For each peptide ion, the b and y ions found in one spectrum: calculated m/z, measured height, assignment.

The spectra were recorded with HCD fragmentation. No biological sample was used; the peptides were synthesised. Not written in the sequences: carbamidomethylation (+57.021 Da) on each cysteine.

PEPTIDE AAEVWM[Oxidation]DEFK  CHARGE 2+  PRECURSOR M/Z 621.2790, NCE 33
143.081 [1000] "b2"
272.124 [920] "b3"
871.365 [880] "y6"
685.286 [400] "y5"
970.434 [330] "y7"
538.251 [280] "y4"
294.181 [260] "y2"
436.186 [170] "y6++"
147.113 [160] "y1"
1099.476 [150] "y8"
423.224 [110] "y3"
371.193 [90] "b4"
485.721 [40] "y7++"
557.272 [20] "b5"
1170.514 [20] "y9"

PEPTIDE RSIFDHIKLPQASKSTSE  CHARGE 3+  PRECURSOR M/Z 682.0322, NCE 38
619.320 [1000] "b5"
378.693 [420] "b6++"
756.379 [410] "b6"
555.825 [180] "b9++"
148.060 [170] "y1"
934.448 [150] "y9"
869.463 [130] "b7"
235.092 [120] "y2"
499.283 [80] "b8++"
551.267 [80] "y5"
709.336 [80] "y7"
467.727 [60] "y9++"
504.293 [60] "b4"
638.299 [50] "y6"
997.558 [50] "b8"
435.235 [40] "b7++"
1110.642 [40] "b9"
668.380 [20] "b11++"
837.395 [20] "y8"
336.140 [10] "y3"
357.224 [10] "b3"
713.388 [10] "y13++"

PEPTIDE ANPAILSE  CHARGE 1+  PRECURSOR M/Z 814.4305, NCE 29
467.261 [1000] "b5"
354.177 [890] "b4"
629.350 [550] "y6"
580.345 [530] "b6"
667.377 [150] "b7"
283.140 [120] "b3"
461.261 [60] "y4"
186.087 [40] "b2"
235.092 [40] "y2"

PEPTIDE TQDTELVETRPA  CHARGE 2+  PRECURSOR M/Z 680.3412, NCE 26
1130.569 [1000] "y10"
672.367 [570] "y6"
230.114 [550] "b2"
573.299 [540] "y5"
785.452 [520] "y7"
1015.542 [320] "y9"
914.494 [290] "y8"
345.140 [280] "b3"
444.257 [240] "y4"
187.108 [220] "y2"
1173.575 [200] "b10"
688.315 [160] "b6"
575.231 [150] "b5"
446.188 [120] "b4"
343.209 [110] "y3"
587.291 [110] "b10++"
787.383 [70] "b7"
629.817 [40] "y11++"

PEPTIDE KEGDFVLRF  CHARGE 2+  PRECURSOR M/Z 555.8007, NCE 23
982.499 [1000] "y8"
853.457 [670] "y7"
681.408 [400] "y5"
430.193 [260] "b4"
473.261 [230] "b8++"
258.145 [90] "b2"
435.271 [70] "y3"
534.340 [70] "y4"
676.330 [60] "b6"
789.414 [50] "b7"
796.435 [50] "y6"
166.086 [40] "y1"
322.187 [40] "y2"
577.262 [30] "b5"

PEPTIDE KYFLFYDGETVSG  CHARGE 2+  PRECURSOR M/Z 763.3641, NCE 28
163.071 [1000] "y2"
1264.589 [610] "b10"
699.386 [430] "b5"
1163.541 [380] "b9"
552.318 [360] "b4"
862.450 [260] "b6"
977.477 [240] "b7"
632.798 [180] "b10++"
1363.657 [180] "b11"
262.140 [160] "y3"
439.234 [140] "b3"
725.848 [110] "b12++"
1034.498 [100] "b8"
292.166 [80] "b2"
582.274 [60] "b9++"
827.342 [50] "y8"
363.187 [40] "y4"
974.410 [30] "y9"
517.753 [20] "b8++"
664.278 [20] "y7"
682.332 [10] "b11++"

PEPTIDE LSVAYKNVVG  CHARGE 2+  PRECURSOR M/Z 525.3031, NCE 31
875.499 [1000] "b8"
201.123 [660] "b2"
750.414 [500] "y7"
776.430 [480] "b7"
175.108 [450] "y2"
679.377 [350] "y6"
849.483 [280] "y8"
516.314 [210] "y5"
936.515 [210] "y9"
371.229 [150] "b4"
300.192 [140] "b3"
662.387 [120] "b6"
438.253 [100] "b8++"
534.292 [80] "b5"
388.719 [60] "b7++"
388.219 [40] "y4"
425.245 [20] "y8++"

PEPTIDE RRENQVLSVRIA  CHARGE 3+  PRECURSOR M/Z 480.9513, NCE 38
658.425 [1000] "y6"
545.341 [760] "y5"
492.273 [560] "b8++"
342.680 [250] "b5++"
392.215 [250] "b6++"
278.651 [220] "b4++"
541.807 [210] "b9++"
757.493 [200] "y7"
448.757 [190] "b7++"
556.295 [180] "b4"
458.309 [150] "y4"
221.630 [140] "b3++"
157.108 [90] "b2++"
203.139 [80] "y2"
999.595 [70] "y9"
359.240 [50] "y3"
885.552 [50] "y8"
783.422 [30] "b6"
1128.637 [30] "y10"

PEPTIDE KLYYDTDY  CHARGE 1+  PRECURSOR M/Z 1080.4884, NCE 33
405.250 [1000] "b3"
683.340 [960] "b5"
899.415 [810] "b7"
568.313 [610] "b4"
297.108 [330] "y2"
242.186 [300] "b2"
784.388 [300] "b6"
398.156 [250] "y3"
182.081 [180] "y1"
513.183 [130] "y4"
839.309 [100] "y6"

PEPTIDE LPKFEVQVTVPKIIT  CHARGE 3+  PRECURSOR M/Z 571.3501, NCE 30
571.381 [1000] "y5"
339.239 [360] "b3"
842.477 [220] "b7"
421.742 [210] "b7++"
120.066 [180] "y1"
771.497 [180] "y7"
714.419 [170] "b6"
286.194 [120] "y5++"
670.450 [120] "y6"
740.450 [120] "b13++"
870.566 [90] "y8"
615.350 [80] "b5"
471.276 [70] "b8++"
521.800 [70] "b9++"
941.545 [60] "b8"
1141.662 [60] "b10"
357.713 [50] "b6++"
683.908 [50] "b12++"
211.144 [40] "b2"
233.150 [40] "y2"
1042.593 [40] "b9"
474.329 [30] "y4"
799.979 [30] "y14++"
346.234 [20] "y3"
486.307 [20] "b4"
335.729 [10] "y6++"
796.992 [10] "b14++"